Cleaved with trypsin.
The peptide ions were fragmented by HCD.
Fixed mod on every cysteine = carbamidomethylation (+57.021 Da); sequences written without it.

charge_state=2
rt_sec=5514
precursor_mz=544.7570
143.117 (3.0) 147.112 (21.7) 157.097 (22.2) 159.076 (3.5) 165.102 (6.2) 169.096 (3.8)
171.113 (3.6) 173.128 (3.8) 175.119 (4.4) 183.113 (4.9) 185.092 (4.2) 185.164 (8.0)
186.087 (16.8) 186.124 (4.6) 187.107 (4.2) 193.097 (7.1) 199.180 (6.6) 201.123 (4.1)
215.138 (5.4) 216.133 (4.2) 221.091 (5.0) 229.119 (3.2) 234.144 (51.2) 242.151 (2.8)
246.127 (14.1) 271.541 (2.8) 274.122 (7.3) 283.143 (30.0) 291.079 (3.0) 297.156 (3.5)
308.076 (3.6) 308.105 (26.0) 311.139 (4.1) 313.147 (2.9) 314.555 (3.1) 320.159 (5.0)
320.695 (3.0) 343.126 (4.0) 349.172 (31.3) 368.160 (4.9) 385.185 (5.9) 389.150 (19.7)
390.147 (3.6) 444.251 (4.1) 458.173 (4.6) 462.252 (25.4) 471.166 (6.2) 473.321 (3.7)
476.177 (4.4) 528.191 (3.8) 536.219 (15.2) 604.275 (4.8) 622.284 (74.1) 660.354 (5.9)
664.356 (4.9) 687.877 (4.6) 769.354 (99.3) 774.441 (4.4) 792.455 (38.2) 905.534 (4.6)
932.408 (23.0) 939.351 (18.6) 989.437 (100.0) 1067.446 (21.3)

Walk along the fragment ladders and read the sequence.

The uncharged mass of the precursor at m/z 544.7570 (2+) is 1087.499 Da.

y series, read from the C-terminus, starting from water plus a proton (19.018):
y1 147.112: +128.094 = K
y2 234.144: +87.032 = S
y3 349.172: +115.028 = D
y4 462.252: +113.080 = L/I
y5 622.284: +160.032 = C(+57.02)
y6 769.354: +147.070 = F
y7 932.408: +163.054 = Y
y8 989.437: +57.029 = G
From the final y ion to the full peptide (MH+): 99.07 = V

With a proton (1.007) as the starting point, the b ladder from the N-terminus reads:
b 157.097: +156.090 = a gap that may be R, or G + V (this step gives no order)
b 320.159: +163.062 = Y

The peptide comes out as VGYFCLDSK, calculated mass 1087.501 Da. Note that the steps do not separate L from I.

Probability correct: 99%
Annotated peaks: y1 at 147.112, b2 at 157.097, int. GY-CO at 193.097, int. LD-CO at 201.123, y2-H2O at 216.133, int. GY at 221.091, int. LD at 229.119, y2 at 234.144, int. CL-CO at 246.127, int. CL at 274.122, int. YF-CO at 283.143, int. FC at 308.105, int. YF at 311.139, b3 at 320.159, y3 at 349.172, int. GYF at 368.160, y6(2+) at 385.185, int. CLD at 389.150, y4 at 462.252, int. YFC at 471.166, int. CLDS at 476.177, int. GYFC at 528.191, int. FCLD at 536.219, y5-H2O at 604.275, y5 at 622.284, y6 at 769.354, y7 at 932.408, y8 at 989.437